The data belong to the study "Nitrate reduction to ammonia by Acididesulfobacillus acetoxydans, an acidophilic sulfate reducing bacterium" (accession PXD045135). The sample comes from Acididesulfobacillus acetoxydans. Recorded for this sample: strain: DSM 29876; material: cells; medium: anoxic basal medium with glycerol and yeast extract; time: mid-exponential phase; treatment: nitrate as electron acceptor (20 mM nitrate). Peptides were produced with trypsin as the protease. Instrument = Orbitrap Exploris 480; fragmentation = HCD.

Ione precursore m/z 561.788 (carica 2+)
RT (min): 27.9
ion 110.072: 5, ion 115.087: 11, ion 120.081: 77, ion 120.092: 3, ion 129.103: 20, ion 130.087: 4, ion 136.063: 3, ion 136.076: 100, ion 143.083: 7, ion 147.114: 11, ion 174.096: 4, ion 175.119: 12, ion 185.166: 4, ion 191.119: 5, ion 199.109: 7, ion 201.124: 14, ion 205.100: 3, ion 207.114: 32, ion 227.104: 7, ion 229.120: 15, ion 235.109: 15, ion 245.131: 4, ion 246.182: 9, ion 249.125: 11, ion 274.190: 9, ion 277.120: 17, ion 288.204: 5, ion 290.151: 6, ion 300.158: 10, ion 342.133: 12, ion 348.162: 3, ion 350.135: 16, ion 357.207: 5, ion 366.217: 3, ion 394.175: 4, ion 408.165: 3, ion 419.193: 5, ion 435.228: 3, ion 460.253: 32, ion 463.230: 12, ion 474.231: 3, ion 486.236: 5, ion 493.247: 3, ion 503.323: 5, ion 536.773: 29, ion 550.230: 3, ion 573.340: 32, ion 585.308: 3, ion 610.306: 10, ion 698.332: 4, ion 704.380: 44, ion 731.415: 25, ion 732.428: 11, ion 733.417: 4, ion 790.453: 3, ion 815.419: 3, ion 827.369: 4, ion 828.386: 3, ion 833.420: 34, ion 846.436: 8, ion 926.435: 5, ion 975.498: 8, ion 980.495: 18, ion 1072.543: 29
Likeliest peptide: AAFEMIGEVR
Estimated confidence: 0.99
Chemical formula: C49H79N13O15S | Calculated mass: 1121.5539 Da | Share of listed intensity explained: 37% | Bonds covered: 7 of 9 | Protein: Putative K(+)-stimulated pyrophosphate-energized sodium pump (hppA, A0A8S0VVN1) | Position in protein: 520-529
Fragment annotation:
ion 110.072: 5 unknown, ion 115.087: 11 a2, ion 120.081: 77 imm. F, ion 120.092: 3 unknown, ion 129.103: 20 unknown, ion 130.087: 4 unknown, ion 136.063: 3 unknown, ion 136.076: 100 unknown, ion 143.083: 7 b2, ion 147.114: 11 unknown, ion 174.096: 4 unknown, ion 175.119: 12 y1, ion 185.166: 4 unknown, ion 191.119: 5 unknown, ion 199.109: 7 unknown, ion 201.124: 14 unknown, ion 205.100: 3 unknown, ion 207.114: 32 unknown, ion 227.104: 7 unknown, ion 229.120: 15 unknown, ion 235.109: 15 unknown, ion 245.131: 4 unknown, ion 246.182: 9 unknown, ion 249.125: 11 unknown, ion 274.190: 9 y2, ion 277.120: 17 unknown, ion 288.204: 5 unknown, ion 290.151: 6 b3, ion 300.158: 10 int. IGE, ion 342.133: 12 unknown, ion 348.162: 3 unknown, ion 350.135: 16 unknown, ion 357.207: 5 unknown, ion 366.217: 3 unknown, ion 394.175: 4 unknown, ion 408.165: 3 unknown, ion 419.193: 5 b4, ion 435.228: 3 unknown, ion 460.253: 32 y4, ion 463.230: 12 unknown, ion 474.231: 3 unknown, ion 486.236: 5 unknown, ion 493.247: 3 unknown, ion 503.323: 5 unknown, ion 536.773: 29 unknown, ion 550.230: 3 b5, ion 573.340: 32 y5, ion 585.308: 3 unknown, ion 610.306: 10 unknown, ion 698.332: 4 unknown, ion 704.380: 44 y6, ion 731.415: 25 unknown, ion 732.428: 11 unknown, ion 733.417: 4 unknown, ion 790.453: 3 unknown, ion 815.419: 3 y7-18, ion 827.369: 4 unknown, ion 828.386: 3 unknown, ion 833.420: 34 y7, ion 846.436: 8 unknown, ion 926.435: 5 unknown, ion 975.498: 8 unknown, ion 980.495: 18 y8, ion 1072.543: 29 unknown
Probably co-isolated: YADLFPEDPMKEVK/3 at m/z 561.28, with 147.114 [y1], 235.109 [b2], 246.182 [y2], 350.135 [b3], 503.323 [y4], 731.415 [y6], 1072.543 [y9]